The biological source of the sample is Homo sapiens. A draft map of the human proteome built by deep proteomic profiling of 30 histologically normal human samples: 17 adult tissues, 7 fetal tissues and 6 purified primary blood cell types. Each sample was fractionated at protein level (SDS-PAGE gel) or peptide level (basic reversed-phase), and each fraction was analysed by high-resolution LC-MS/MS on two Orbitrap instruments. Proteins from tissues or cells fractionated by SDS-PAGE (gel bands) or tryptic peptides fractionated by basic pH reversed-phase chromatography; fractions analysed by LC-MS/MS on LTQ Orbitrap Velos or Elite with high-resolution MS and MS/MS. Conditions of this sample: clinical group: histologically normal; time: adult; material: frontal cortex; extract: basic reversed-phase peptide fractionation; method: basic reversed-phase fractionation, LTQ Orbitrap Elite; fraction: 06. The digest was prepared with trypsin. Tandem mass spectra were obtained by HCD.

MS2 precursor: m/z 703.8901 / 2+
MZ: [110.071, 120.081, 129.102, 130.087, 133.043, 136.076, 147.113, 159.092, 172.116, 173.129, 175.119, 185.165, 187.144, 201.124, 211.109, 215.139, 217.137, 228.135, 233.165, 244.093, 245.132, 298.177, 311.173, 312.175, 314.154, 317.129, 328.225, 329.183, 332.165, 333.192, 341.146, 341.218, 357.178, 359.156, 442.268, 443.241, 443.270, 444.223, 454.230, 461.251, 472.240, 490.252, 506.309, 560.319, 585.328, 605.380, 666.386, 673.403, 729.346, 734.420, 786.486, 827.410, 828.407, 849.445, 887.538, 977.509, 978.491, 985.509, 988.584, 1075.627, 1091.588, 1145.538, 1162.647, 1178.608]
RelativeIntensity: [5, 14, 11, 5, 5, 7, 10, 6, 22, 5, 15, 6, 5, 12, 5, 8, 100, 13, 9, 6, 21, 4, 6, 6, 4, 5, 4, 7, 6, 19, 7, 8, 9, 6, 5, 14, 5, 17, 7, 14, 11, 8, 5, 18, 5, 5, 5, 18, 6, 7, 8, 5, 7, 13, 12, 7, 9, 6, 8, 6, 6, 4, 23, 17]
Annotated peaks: 147.113 [y1+]; 333.192 [y2+]; 461.251 [y3+]; 560.319 [y4+]; 673.403 [y5+]; 786.486 [y6+]; 887.538 [y7+]; 988.584 [y8+]; 1162.647 [y10+]; 245.132 [b2+]; 332.165 [b3+]; 129.102 [y1-H2O+]; 130.087 [y1-NH3+]; 443.241 [y3-H2O+]; 444.223 [y3-NH3+]; 314.154 [b3-H2O+]; 217.137 [a2+]; 173.129 [internal LS-CO]; 187.144 [internal TI-CO]; 201.124 [internal LS]; 215.139 [internal TI]; 228.135 [internal VQ]; 328.225 [internal TIL]; 341.218 [internal LVQ]; 159.092 [immonium W]
Top candidate: MLSSTTILVQWK
P(correct): 0.99
Modifications: none
Monoisotopic mass: 1405.7639 Da
Precursor mass error: +1.2 ppm
Intensity explained: 56%
From protein: Receptor-type tyrosine-protein phosphatase delta (PTPRD, P23468)
Residues the ladder does not order: M1-L2